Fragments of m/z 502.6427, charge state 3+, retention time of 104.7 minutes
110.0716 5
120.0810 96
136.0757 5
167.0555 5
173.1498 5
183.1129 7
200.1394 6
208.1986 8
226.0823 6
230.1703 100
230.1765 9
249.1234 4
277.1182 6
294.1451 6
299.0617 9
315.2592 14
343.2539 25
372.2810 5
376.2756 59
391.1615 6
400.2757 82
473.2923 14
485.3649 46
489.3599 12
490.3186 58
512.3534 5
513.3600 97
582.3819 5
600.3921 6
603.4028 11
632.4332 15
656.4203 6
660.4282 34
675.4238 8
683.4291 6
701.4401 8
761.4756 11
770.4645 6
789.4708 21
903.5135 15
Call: [TMT6plex]-LGIFENLNK[TMT6plex]
P(correct): 99%
Elemental formula: C64[13C]8H118N14[15N]2O18
Calculated mass: 1504.9019 Da
Error: +2.9 ppm
Intensity explained: 84%
Bond coverage: 8 of 8
Protein: Phosphatidylinositol-3-phosphate phosphatase MTMR1 (MTMR1, Q13613)
Protein's organism: Homo sapiens
Fragment annotation:
110.0716 5 unassigned
120.0810 96 imm F
136.0757 5 unassigned
167.0555 5 unassigned
173.1498 5 unassigned
183.1129 7 unassigned
200.1394 6 unassigned
208.1986 8 unassigned
226.0823 6 unassigned
230.1703 100 cleaved tag
230.1765 9 unassigned
249.1234 4 int(FE-CO)
277.1182 6 int(FE)
294.1451 6 unassigned
299.0617 9 unassigned
315.2592 14 a1
343.2539 25 b1
372.2810 5 a2
376.2756 59 y1
391.1615 6 int(FEN)
400.2757 82 b2
473.2923 14 y2-NH3
485.3649 46 a3
489.3599 12 unassigned
490.3186 58 y2
512.3534 5 unassigned
513.3600 97 b3
582.3819 5 unassigned
600.3921 6 unassigned
603.4028 11 y3
632.4332 15 a4
656.4203 6 unassigned
660.4282 34 b4
675.4238 8 unassigned
683.4291 6 unassigned
701.4401 8 unassigned
761.4756 11 a5
770.4645 6 unassigned
789.4708 21 b5
903.5135 15 b6

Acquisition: Sample species: Homo sapiens. Proteolytic enzyme: trypsin. Spectra were recorded on Q Exactive HF using HCD fragmentation.